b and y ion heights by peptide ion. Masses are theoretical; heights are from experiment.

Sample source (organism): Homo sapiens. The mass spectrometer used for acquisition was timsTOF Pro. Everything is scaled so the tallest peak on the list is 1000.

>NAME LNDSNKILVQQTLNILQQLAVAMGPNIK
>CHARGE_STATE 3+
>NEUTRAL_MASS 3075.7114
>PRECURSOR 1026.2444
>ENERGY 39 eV
          mz    INTENSITY   annotation
     471.293          613           y4
     528.314          765           y5
     544.236          294           b5
     635.353          966      y12(2+)
     659.354          403           y6
     677.870          798      b12(2+)
     730.392          983           y7
     734.412          866      b13(2+)
     748.437          664      y14(2+)
     785.415           84           b7
     791.433          908      b14(2+)
     805.458          798      y15(2+)
     829.460          571           y8
     847.975          697      b15(2+)
     898.499          445           b8
     900.497          706           y9
     904.517          639      b16(2+)
     968.547          260      b17(2+)
     997.568          428           b9
    1013.581          571          y10
    1032.576          504      b18(2+)
    1089.118          697      b19(2+)
    1090.117          403      y20(2+)
    1124.637          597      b20(2+)
    1125.626          739          b10
    1174.171         1000      b21(2+)
    1209.689          840      b22(2+)
    1269.698          496          y12
    1275.210          950      b23(2+)
    1382.782          580          y13
    1467.817           92          b13
$$$$

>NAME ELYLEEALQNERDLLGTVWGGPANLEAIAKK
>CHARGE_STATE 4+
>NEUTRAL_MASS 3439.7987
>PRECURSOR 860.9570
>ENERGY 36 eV
          mz    INTENSITY   annotation
     406.197          473           b3
     459.329          598           y4
     527.816          938      y10(2+)
     530.366          214           y5
     556.327         1000      y11(2+)
     648.324          938           b5
     677.878          214      y13(2+)
     777.936          179      y15(2+)
     806.446          982      y16(2+)
     848.404          438           b7
     862.988          339      y17(2+)
     957.573          402           y9
    1111.647          393          y11
$$$$

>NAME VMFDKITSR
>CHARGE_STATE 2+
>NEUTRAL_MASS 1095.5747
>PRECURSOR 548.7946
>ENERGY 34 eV
          mz    INTENSITY   annotation
     363.199          827           y3
     476.283          667           y4
     604.378         1000           y5
     719.405          731           y6
     734.391          141           b6
     866.473          397           y7
     922.470          417           b8
     997.514          378           y8
$$$$

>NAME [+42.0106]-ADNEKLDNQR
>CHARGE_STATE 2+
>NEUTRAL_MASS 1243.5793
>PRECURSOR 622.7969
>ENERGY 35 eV
          mz    INTENSITY   annotation
     417.220          332           y3
     472.167          424           b4
     532.247          491           y4
     600.262          328           b5
     645.331         1000           y5
     713.346          133           b6
     773.426          642           y6
     828.373          273           b7
     902.469          114           y7
    1016.512          306           y8
$$$$

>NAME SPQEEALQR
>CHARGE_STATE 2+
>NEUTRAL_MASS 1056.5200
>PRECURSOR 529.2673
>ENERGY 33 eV
          mz    INTENSITY   annotation
     303.178          764           y2
     313.151          421           b3
     416.262          436           y3
     442.193          471           b4
     487.299          886           y4
     571.236          221           b5
     616.341          521           y5
     642.273          700           b6
     745.384         1000           y6
     873.442          914           y7
     970.495          314           y8
$$$$

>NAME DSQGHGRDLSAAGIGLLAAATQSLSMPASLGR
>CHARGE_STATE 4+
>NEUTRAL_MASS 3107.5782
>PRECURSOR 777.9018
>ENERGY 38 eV
          mz    INTENSITY   annotation
     252.150          500       y5(2+)
     300.677          495       y6(2+)
     345.224          514           y3
     432.257          302           y4
     503.294          198           y5
     562.758          420      b11(2+)
     598.276          523      b12(2+)
     600.346          363           y6
     624.324           90      y12(2+)
     626.787          472      b13(2+)
     659.843          354      y13(2+)
     683.329          443      b14(2+)
     711.840          986      b15(2+)
     731.387          292           y7
     738.328           52           b7
     768.382          231      b16(2+)
     818.419         1000           y8
     824.924          580      b17(2+)
     853.355          165           b8
     860.442          500      b18(2+)
     895.961          462      b19(2+)
     931.479          415      b20(2+)
     931.503          340           y9
    1018.535          439          y10
    1046.032          486      b22(2+)
    1053.471          123          b10
    1195.545          189          b12
    1247.641           42          y12
    1252.567           57          b13
    1303.653          245      b27(2+)
    1389.715           99          y14
$$$$

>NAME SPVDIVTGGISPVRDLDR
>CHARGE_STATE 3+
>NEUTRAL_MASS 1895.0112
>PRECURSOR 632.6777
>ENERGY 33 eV
          mz    INTENSITY   annotation
     399.187         1000           b4
     512.271          395           b5
     592.823          504      y11(2+)
     806.936          395      y15(2+)
     856.471          465      y16(2+)
    1285.686           70          y12
$$$$